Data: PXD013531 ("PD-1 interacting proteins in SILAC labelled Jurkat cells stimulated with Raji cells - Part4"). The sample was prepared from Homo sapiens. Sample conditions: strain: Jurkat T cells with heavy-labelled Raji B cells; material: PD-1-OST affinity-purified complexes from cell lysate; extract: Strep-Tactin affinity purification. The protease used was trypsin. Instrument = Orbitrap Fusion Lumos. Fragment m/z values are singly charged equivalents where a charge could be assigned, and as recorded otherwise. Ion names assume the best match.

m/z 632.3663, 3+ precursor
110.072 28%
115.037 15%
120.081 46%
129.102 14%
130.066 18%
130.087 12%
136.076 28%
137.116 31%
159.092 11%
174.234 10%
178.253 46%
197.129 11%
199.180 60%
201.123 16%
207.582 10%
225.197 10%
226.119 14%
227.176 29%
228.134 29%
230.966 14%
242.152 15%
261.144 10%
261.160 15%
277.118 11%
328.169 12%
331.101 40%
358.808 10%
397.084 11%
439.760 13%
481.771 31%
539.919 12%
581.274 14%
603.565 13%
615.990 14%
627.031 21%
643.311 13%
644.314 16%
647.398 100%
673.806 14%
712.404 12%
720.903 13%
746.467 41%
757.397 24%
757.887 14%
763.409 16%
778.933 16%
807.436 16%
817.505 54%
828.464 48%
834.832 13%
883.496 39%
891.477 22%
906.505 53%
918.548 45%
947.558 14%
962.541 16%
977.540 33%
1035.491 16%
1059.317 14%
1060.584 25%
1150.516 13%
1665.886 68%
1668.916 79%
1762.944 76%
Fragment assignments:
647.398,y(5)
746.467,y(6)
817.505,y(7)
918.548,y(8)
720.903,y(13)^2
1668.916,y(15)
227.176,b(2)
807.436,b(7)
906.505,b(8)
977.540,b(9)
137.116,y(1)-H2O
1060.584,b(10)-H2O
199.180,a(2)
110.072,H immonium
Peptide: LIDLHTNVATAVLEHIK[+8.0142] [0.99]
PTMs: a heavy SILAC label on K17
Monoisotopic mass: 1894.0767 Da
Precursor mass error: +0.2 ppm
Intensity explained: 37%
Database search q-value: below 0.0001
Species: Homo sapiens
Neutral mass: 1894.077 Da
Residues whose order the peaks leave open: D3-L4, H5-N7, L13-K17